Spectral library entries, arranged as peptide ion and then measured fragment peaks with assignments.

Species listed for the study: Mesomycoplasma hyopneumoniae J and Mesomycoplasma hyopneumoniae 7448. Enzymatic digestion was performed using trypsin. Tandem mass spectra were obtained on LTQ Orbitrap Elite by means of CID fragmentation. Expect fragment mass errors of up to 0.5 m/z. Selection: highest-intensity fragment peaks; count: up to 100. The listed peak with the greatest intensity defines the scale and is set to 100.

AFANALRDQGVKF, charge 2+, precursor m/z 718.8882
```text
294.16:11.2 "y2"
432.26:5.7 "y4-H2O"
450.29:8.9 "y4"
560.35:6.5
561.39:18.2 "y5-NH3"
563.33:6.2
570.70:4.8
572.58:4.8
574.37:7.4
578.33:17.5 "y5"
583.81:6.5
591.30:5.4
609.01:5.8
610.11:6.3
626.22:7.2
627.53:6.3
628.14:5.5
634.96:6.1
641.01:5.1
645.43:32.6
648.13:10.4
658.64:4.9
660.64:6.5
661.38:10.8
665.06:6.1
666.10:12.6
669.17:7.8
673.98:5.0
675.22:5.4
677.68:5.8
678.55:5.2
680.30:10.9
682.41:8.9
683.40:12.0 "y12^2"
684.67:7.7
685.42:8.4
688.08:6.4
693.96:8.7
694.94:5.3
696.47:19.1
698.03:5.3
700.50:22.7
701.25:18.8
702.18:10.3
706.73:9.1
708.48:9.5
709.74:32.8 "parent-H2O^2"
710.50:19.1
728.07:13.4
744.59:7.1
756.33:9.6
763.64:5.3
767.55:6.3
771.13:6.3
774.20:5.1
775.45:7.0
776.44:6.6
779.89:5.1
783.40:14.4
787.32:5.1
788.66:5.3
792.38:5.7
797.55:4.8
810.77:11.7
811.58:11.8
812.41:9.5
816.57:14.4
818.58:6.9
819.88:11.0
827.51:7.2
834.39:6.6
836.86:11.5
841.99:11.2
846.29:5.3
849.54:7.6 "y7"
853.94:5.5
859.46:70.0 "b8"
860.69:19.9
861.71:30.4
869.27:5.6
886.20:5.6
896.70:5.3
911.00:10.5
921.47:4.8
923.76:5.0
925.42:4.8
931.58:4.9
947.13:5.2
948.27:5.7
962.65:7.6
982.51:5.4
987.47:15.3 "b9"
988.66:5.5 "b9+i"
1006.76:6.1
1024.42:5.3
1044.49:16.8 "b10"
1126.74:5.8
1143.61:100.0 "b11"
1144.61:28.8 "b11+i"
1218.72:5.8 "y11"
```
Reliability: 99%

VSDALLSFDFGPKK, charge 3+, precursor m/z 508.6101
```text
159.13:1.4
187.13:3.3 "b2"
288.72:2.9 "y5^2"
300.26:2.0
302.15:1.2
359.32:4.6
367.40:1.1
368.16:2.9
419.92:1.3
448.21:3.5
463.35:2.9 "y8^2"
465.28:1.9
472.33:1.2
480.30:1.4
486.29:1.8
490.27:6.3
491.38:2.3
493.55:1.6
496.75:1.5
498.92:1.3
500.09:1.5
519.75:3.2 "y9^2"
520.36:1.2
534.94:1.3
563.52:2.7
576.45:10.3 "y5"
580.49:1.4
582.63:1.7
584.54:1.5
585.24:2.2
599.48:1.7
603.03:1.1
606.81:1.3
611.91:10.2 "y11^2"
640.38:1.2
646.10:1.0
651.90:1.2
660.42:1.5
669.51:91.4 "y12^2"
670.46:2.0
690.16:16.4
691.36:1.3
704.13:4.9
713.02:100.0 "y13^2"
713.89:2.6
718.05:16.5
727.77:3.4
```
Reliability: 99%

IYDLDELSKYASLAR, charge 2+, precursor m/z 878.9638
```text
392.16:8.3 "b3"
420.23:7.9
477.22:100.0 "a4"
478.25:9.2
517.31:12.0 "y5"
569.18:8.9
576.31:50.8
577.40:9.4
618.50:7.6
680.41:37.1 "y6"
683.42:32.8 "y12^2"
689.40:36.8
690.44:13.3
712.37:7.0
730.77:7.6
732.12:11.1
741.02:31.2 "y13^2"
749.52:8.9 "b6"
757.63:16.8
773.45:7.0
796.34:7.6
802.51:47.4
803.55:19.3
808.64:17.8 "y7"
813.79:9.9
818.48:12.8
821.21:7.7
822.35:19.8
822.96:7.6
833.72:7.6
835.59:7.1
836.99:11.2
844.91:15.6
853.02:7.3
856.44:14.6
857.47:9.2
860.62:15.6
861.49:12.1
862.56:14.3 "b7"
863.67:9.3 "b7+i"
864.64:9.6
869.42:10.8
870.15:9.2 "parent-H2O^2"
895.54:58.6 "y8"
906.09:14.6
918.01:11.3
920.10:12.5
926.64:8.5
936.53:17.1
945.62:8.8
946.76:11.5
949.58:8.4 "b8"
950.67:9.8
954.46:14.8
956.79:7.9
964.14:9.7
965.02:11.0
965.86:8.8
968.33:8.6
970.12:9.8
974.29:9.6
977.97:9.2
982.77:12.2
987.65:7.4
992.40:7.6
996.34:7.1
997.02:14.6
1002.41:17.1
1006.33:11.4
1008.56:27.3 "y9"
1010.86:9.2
1013.30:15.7
1015.18:8.1
1027.32:7.0
1037.54:16.1
1049.47:8.6
1055.61:7.3
1065.67:7.4
1067.05:8.8
1067.67:13.5
1078.99:7.8
1081.98:8.5
1086.81:12.1
1114.28:10.6
1127.10:8.1
1127.72:32.4
1128.65:16.3
1137.62:26.6 "y10"
1150.24:7.2
1180.59:24.0
1181.71:7.2
1240.68:20.3 "b10"
1241.84:9.2 "b10+i"
1252.71:35.1 "y11"
1279.71:39.3
1280.71:17.8
1355.76:9.9
1442.93:9.8
1480.85:14.1 "y13"
1513.93:14.1
```
Reliability: 99%

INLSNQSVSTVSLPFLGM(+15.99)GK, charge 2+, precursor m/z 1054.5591
```text
408.17:6.4 "y4"
509.29:5.3
521.34:5.8 "y5"
695.03:5.5
701.39:18.8
714.19:5.3
765.46:100.0 "y7"
821.29:11.6
838.56:8.9 "b8-H2O"
839.38:10.7
852.26:7.4
856.31:5.2
878.50:29.7 "y8"
879.36:5.6 "y8+i"
880.46:11.8
892.70:8.2
897.74:11.0
901.47:8.6
908.33:5.4
940.20:10.0
945.63:5.9
953.31:26.9
954.42:6.8
963.84:20.5
965.49:82.9 "y9"
974.02:5.9
991.89:7.5
994.52:5.3
996.86:9.0
1000.68:11.1
1002.55:9.4
1006.12:5.3
1009.03:7.3
1009.70:10.4
1014.22:6.9
1020.72:7.0
1022.66:11.3
1027.88:7.4
1032.14:9.8
1036.47:13.4
1037.36:7.1
1039.42:7.5
1044.39:8.1
1064.60:13.7 "y10"
1065.77:10.1 "y10+i"
1074.91:9.2
1097.41:14.1
1107.59:7.7
1108.69:17.5
1109.71:7.1
1116.03:7.3
1124.25:8.5
1125.57:15.8 "b11-H2O"
1126.55:7.6
1136.99:9.3
1143.57:17.6 "b11"
1144.33:7.2
1152.87:6.5
1154.51:5.1
1165.71:18.0 "y11"
1173.08:6.4
1176.45:6.6
1180.15:6.7
1183.81:6.6
1187.50:6.6
1188.89:12.4
1210.04:5.7
1212.66:7.8 "b12-H2O"
1221.65:5.2
1223.16:7.2
1229.72:9.2
1230.50:7.6
1249.31:12.0
1252.80:71.2 "y12"
1256.62:11.3
1274.22:5.3
1283.50:8.3
1288.39:8.8
1295.04:5.1
1302.04:5.2
1307.16:5.6
1307.87:7.0
1315.29:10.7
1325.69:22.1 "b13-H2O"
1326.84:10.5 "b13-H2O+i"
1330.09:11.8
1340.96:6.7
1343.78:10.6 "b13"
1346.56:5.6
1351.84:15.6 "y13"
1377.80:10.2
1382.31:8.5
1398.05:6.3
1438.85:21.1 "y14"
1452.65:6.2
1459.44:5.3
1480.91:7.9
1566.85:9.0 "y15"
1569.06:5.1
1681.15:5.1
```
Reliability: 99%

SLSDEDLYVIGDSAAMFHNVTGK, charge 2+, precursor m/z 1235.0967
```text
447.14:2.4
518.28:2.3 "y5"
560.19:3.1
574.15:2.3
594.36:3.5
611.39:5.0
628.53:1.9
629.34:7.0 "b6-H2O"
647.25:2.6 "b6"
655.37:9.3 "y6"
714.25:3.3
715.40:2.5
723.46:2.5
724.36:3.5
742.35:9.8 "b7-H2O"
760.38:3.3 "b7"
794.48:1.9
802.53:11.6 "y7"
822.52:2.3
855.49:4.8 "y16^2"
871.54:1.9
887.44:3.0
890.13:2.0
891.60:2.1
905.39:19.3 "b8-H2O"
907.74:2.5
911.99:8.0 "y17^2"
915.37:2.0
923.46:5.9 "b8"
933.53:11.5 "y8"
935.49:2.6
959.15:1.9
969.49:4.4
977.62:1.9
986.61:3.3 "y9-H2O"
1004.50:30.8 "y9 or b9-H2O"
1022.47:9.0 "b9"
1024.93:3.7
1030.75:2.1
1034.12:7.1
1050.80:2.7
1063.49:3.1
1074.13:2.0
1075.68:12.0 "y10"
1081.94:2.4
1091.58:3.5 "y20^2"
1105.30:2.6
1113.91:1.9
1117.77:5.0 "b10-H2O"
1128.95:2.0
1131.63:2.8
1135.04:10.1 "y21^2"
1135.73:5.6 "b10"
1141.48:2.0
1156.57:2.2
1159.97:1.9
1161.83:4.3
1162.75:34.4 "y11"
1188.65:2.2
1191.58:2.6
1192.61:4.4 "b11"
1208.19:2.0
1216.64:3.3
1277.70:10.1 "y12"
1310.20:3.0
1316.77:8.9 "y13-H2O"
1317.90:2.2 "y13-H2O+i"
1333.38:2.2
1334.71:100.0 "y13"
1335.70:3.0 "y13+i"
1343.81:2.9
1372.19:3.0
1394.76:1.9 "b13"
1405.49:2.7
1410.64:2.2
1419.05:1.9
1427.27:2.4
1429.64:11.6
1431.06:2.3
1447.83:78.7 "y14"
1487.18:2.3
1492.11:3.6
1496.73:2.5
1506.61:2.8
1518.94:3.6
1528.05:2.2
1528.99:4.2
1536.83:2.6 "b15"
1546.89:42.4 "y15"
1624.16:2.5
1648.25:1.9
1667.86:3.2 "b16"
1692.00:3.0 "y16-H2O"
1709.96:24.7 "y16"
1728.82:2.6
1823.09:7.5 "y17"
1882.36:2.2
1907.42:2.1
1938.23:3.3
1952.06:3.3 "b18"
```
Reliability: 99%

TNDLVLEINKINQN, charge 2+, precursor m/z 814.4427
```text
331.14:9.9 "b3"
358.15:7.6 "y3-NH3"
375.24:23.7 "y3"
444.23:8.4 "b4"
525.36:7.0 "b5-H2O"
526.33:8.3 "b5-NH3"
543.52:10.6 "y9^2 or b5"
598.34:13.7
604.71:7.1
616.49:21.9 "y5"
627.56:7.7
638.41:11.2 "b6-H2O"
639.42:10.5
650.95:7.1
656.47:15.1 "b6"
657.51:10.1
684.62:14.8
692.73:11.3
698.00:6.7 "y12-H2O^2"
711.49:9.8
713.42:16.1 "y6-NH3"
726.04:9.3
730.48:51.2 "y6"
731.21:12.2
734.57:7.7
739.63:43.0
740.44:6.5
742.87:11.1
744.20:8.5
748.47:97.0 "b13^2"
749.26:22.4
750.45:14.0
754.40:6.5
765.19:11.4
767.54:25.3 "b7-H2O"
768.49:17.0
770.41:7.8
771.46:9.0
776.33:8.2
778.37:10.0
779.61:18.3
781.44:7.8
782.51:13.3
783.45:8.9
784.14:6.8
785.48:33.0 "b7"
786.73:12.5
788.21:9.1
788.98:11.7
791.31:8.3
792.02:11.1
796.32:61.4
797.33:55.5
798.14:7.0
802.25:21.4
805.51:20.2 "parent-H2O^2"
824.41:13.7
826.48:7.4 "y7-NH3"
828.71:6.7
843.65:46.1 "y7"
853.39:13.5
863.59:6.6
864.58:8.2
867.92:6.9
870.07:9.6
881.42:13.5
894.49:6.7
897.04:10.7
897.93:8.1
898.62:28.6 "b8"
899.77:9.0 "b8+i"
903.55:8.3
917.28:18.6
918.91:8.6
926.14:11.8
929.56:7.7
950.52:7.7
953.16:9.6
964.34:7.6
970.80:8.2
971.80:15.0
972.57:31.3 "y8"
978.52:6.7
991.35:7.3
995.67:9.5 "b9-NH3"
1012.66:9.4 "b9"
1021.99:6.8
1041.67:6.6
1068.76:10.8
1076.67:6.4
1085.66:60.7 "y9"
1086.81:9.3 "y9+i"
1099.06:6.6
1140.70:19.6 "b10"
1142.80:6.7
1184.89:13.0 "y10"
1236.79:8.1 "b11-NH3"
1253.81:100.0 "b11"
1254.53:9.0
1367.88:30.6 "b12"
```
Reliability: 99%